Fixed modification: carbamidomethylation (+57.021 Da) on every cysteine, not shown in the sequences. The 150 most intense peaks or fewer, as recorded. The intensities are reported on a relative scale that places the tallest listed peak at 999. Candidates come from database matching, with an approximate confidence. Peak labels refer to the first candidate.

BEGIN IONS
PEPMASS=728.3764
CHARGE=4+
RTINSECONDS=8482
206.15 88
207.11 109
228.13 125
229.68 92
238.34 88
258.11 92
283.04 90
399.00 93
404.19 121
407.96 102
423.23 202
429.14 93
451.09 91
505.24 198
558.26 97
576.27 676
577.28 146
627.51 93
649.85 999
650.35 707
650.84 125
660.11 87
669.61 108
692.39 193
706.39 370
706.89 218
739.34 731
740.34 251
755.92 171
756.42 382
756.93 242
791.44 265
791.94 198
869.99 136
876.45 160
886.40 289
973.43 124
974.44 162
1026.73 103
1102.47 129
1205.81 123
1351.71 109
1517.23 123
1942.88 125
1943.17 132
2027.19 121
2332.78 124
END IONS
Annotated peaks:
404.19  y3
505.24  y4
576.27  y5
739.34  y6
886.40  y7
973.43  y8
1102.47  y9
423.23  b4
649.85  b12(2+)
706.39  b13(2+)
755.92  b14(2+)
791.44  b15(2+)
558.26  y5-H2O
228.13  int(AVG)
258.11  int(GAE)
577.28  y5 isotope
650.35  b12(2+) isotope
650.84  b12(2+) 2nd isotope
706.89  b13(2+) isotope
740.34  y6 isotope
791.94  b15(2+) isotope
Peptide: TIAHPLLHSVNDIVAVGAESFYATNDR
ID confidence: good, 90%
Elemental formula: C129H200N36O41
Calculated monoisotopic mass: 2909.4672 Da
Precursor mass error: +3.2 ppm
Explained intensity: 65%
Bonds covered: 12 of 26
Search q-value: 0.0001
Species: Sparus aurata
Neutral mass: 2909.476 Da
Order taken from the database: T1-H4, P5-D12, V16-A18, N25-R27

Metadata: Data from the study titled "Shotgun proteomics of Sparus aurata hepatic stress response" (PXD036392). Biological source: Sparus aurata. Sample details: material: liver; trial: net handling; time: 45 days. Proteolysis was carried out with trypsin. For these measurements the instrument was Q Exactive.